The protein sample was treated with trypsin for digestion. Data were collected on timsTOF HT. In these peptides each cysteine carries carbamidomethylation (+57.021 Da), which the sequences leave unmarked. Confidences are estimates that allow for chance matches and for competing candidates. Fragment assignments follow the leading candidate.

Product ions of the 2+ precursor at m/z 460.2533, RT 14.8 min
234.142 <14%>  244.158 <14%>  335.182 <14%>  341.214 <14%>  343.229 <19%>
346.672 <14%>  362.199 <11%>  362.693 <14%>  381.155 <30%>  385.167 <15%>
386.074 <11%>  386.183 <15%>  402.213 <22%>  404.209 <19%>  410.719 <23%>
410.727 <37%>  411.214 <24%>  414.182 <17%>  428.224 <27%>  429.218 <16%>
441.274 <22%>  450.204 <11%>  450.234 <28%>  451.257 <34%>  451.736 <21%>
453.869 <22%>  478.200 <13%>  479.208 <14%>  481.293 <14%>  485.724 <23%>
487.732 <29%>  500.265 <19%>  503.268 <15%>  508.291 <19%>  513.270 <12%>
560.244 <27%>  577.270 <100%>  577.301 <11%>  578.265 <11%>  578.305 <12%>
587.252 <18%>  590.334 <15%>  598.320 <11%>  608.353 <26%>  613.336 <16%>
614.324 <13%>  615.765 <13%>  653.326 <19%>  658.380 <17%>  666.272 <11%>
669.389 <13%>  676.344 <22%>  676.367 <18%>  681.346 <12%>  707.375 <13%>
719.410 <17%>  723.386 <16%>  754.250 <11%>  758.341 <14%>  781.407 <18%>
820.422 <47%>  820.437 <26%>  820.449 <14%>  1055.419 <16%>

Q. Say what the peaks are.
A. 343.229 y3, 608.353 y5, 723.386 y6, 362.199 y6++, 820.437 y7, 410.719 y7++, 577.270 b5, 676.344 b6, 402.213 y7-NH3++, 560.244 b5-NH3, 451.257 precursor-H2O++, 451.736 precursor-NH3++, 381.155 int DQH

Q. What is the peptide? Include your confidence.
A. VPDQHVPK - 90%

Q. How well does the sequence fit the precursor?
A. Calculated m/z 460.2534 implies an error of -0.3 ppm.

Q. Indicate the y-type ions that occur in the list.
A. y3, y5, y6 and y7.